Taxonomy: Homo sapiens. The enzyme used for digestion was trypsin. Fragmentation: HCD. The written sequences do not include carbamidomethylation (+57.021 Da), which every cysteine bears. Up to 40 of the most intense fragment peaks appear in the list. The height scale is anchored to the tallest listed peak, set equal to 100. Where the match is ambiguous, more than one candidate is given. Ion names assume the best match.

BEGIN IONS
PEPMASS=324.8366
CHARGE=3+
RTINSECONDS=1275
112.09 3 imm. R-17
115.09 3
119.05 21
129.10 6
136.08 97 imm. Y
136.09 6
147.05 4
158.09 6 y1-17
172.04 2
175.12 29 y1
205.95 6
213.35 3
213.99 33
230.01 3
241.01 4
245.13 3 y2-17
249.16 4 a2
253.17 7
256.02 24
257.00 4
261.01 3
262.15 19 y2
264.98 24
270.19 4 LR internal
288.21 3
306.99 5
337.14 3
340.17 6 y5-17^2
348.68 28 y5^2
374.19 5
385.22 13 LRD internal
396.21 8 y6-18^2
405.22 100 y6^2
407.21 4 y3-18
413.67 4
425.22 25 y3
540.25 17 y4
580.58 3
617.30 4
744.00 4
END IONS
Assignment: YLRDYSR
Reliability: high
Alternative assignments: none in contention
Mods: none; Monoisotopic mass: 971.4825 Da; Precursor mass error: +5.6 ppm; Backbone bonds with an ion: 6 of 6; Protein's organism: Homo sapiens; Neutral mass: 971.488 Da; Stretches of unproven order: none